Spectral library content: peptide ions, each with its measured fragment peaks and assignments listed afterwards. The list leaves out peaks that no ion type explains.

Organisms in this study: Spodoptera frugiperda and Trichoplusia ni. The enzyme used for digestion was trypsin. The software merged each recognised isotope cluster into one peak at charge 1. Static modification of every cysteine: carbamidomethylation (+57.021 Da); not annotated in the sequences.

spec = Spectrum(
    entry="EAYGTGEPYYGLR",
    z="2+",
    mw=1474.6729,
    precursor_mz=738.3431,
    mz=np.array([768.404, 136.076, 1112.537, 954.468, 201.087, 173.092, 175.119, 1055.516, 345.224, 183.077, 159.077, 346.141, 1094.525, 508.288, 897.446, 221.092, 1275.601, 187.071, 261.124, 304.130, 751.379, 198.088, 233.128, 322.140, 671.354, 207.113, 270.109, 491.262, 424.185, 288.120, 403.163, 141.066, 131.082, 171.113, 216.098, 481.207, 235.108, 158.093, 594.292]),
    height=np.array([100, 95, 32, 32, 24, 22, 17, 14, 12, 11, 10, 9, 9, 8, 8, 8, 8, 7, 6, 6, 6, 5, 5, 5, 4, 4, 4, 4, 4, 3, 3, 3, 3, 3, 3, 3, 3, 3, 2]),
    ion=["y6", "imm Y", "y10", "y8", "b2", "a2", "y1", "y9", "y3", "b2-H2O", "int. GT", "b3-H2O", "y10-H2O", "y4", "y7", "int. YG", "y11", "int. GE", "int. PY", "int. YGT-H2O", "y6-NH3", "int. GTG-H2O", "int. PY-CO", "int. YGT", "y5", "int. AY-CO", "int. TGE-H2O", "y4-NH3", "int. PYY", "int. TGE", "b4-H2O", "int. GT-H2O", "int. GT-CO", "int. GL", "int. GTG", "int. PYYG", "int. AY", "y1-NH3", "int. PYYGL"]
)
ID confidence: 99%